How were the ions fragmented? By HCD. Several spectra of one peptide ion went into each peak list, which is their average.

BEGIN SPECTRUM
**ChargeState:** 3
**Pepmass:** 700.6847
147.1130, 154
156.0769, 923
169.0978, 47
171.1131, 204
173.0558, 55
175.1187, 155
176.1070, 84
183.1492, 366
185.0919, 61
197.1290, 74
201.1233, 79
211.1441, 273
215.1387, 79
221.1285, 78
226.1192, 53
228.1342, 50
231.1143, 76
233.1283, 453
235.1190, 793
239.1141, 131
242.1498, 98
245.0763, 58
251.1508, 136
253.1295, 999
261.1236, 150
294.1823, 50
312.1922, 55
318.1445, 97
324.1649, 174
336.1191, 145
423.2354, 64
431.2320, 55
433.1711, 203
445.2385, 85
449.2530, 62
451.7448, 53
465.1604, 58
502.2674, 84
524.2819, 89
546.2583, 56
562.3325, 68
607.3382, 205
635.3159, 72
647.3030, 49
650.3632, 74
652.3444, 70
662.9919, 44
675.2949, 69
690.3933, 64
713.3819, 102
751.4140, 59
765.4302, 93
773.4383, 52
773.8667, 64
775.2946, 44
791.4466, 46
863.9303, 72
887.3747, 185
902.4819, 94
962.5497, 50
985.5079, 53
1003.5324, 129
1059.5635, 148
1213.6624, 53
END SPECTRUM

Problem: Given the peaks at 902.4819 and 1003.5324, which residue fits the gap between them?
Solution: Measured gap 101.0505 versus residue mass 101.0477: a match to threonine (T).

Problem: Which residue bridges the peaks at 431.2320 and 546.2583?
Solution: The two peaks differ by 115.0263; this matches aspartate (D), residue mass 115.0269.

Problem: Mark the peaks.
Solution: 156.0769 y1+ +H; 253.1295 y2+ +P; 324.1649 y3+ +A; 423.2354 y4+ +V; 524.2819 y5+ +T; 652.3444 y6+ +Q; 765.4302 y7+ +L; 902.4819 y8+ +H; 451.7448 y8++; 1003.5324 y9+ +T; 502.2674 y9++; 1213.6624 y11+ +PI; 607.3382 y11++; 713.3819 y13++ +PD; 863.9303 y16++ +GDE; 662.9919 y18+++ +PY; 211.1441 b2+ +LP; 431.2320 b4+ +YG; 546.2583 b5+ +D; 675.2949 b6+ +E; 887.3747 b8+ +PD; 235.1190 y2-H2O+; 635.3159 y6-NH3+; 985.5079 y9-H2O+; 183.1492 a2+; 647.3030 a6+; 169.0978 int. AP; 171.1131 int. VA; 173.0558 int. GD; 197.1290 int. IT-H2O; 201.1233 int. TV; 215.1387 int. IT; 233.1283 int. PY-CO; 239.1141 int. TH; 242.1498 int. LQ; 245.0763 int. DE; 251.1508 int. HL; 261.1236 int. PY; 294.1823 int. PIT-H2O; 312.1922 int. PIT; 318.1445 int. PYG; 336.1191 int. YGD; 433.1711 int. PYGD; 449.2530 int. PITH; 465.1604 int. YGDE; 562.3325 int. PITHL; 690.3933 int. PITHLQ

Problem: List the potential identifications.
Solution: {"LPYGDEPDPITHLQTVAPH": 0.99}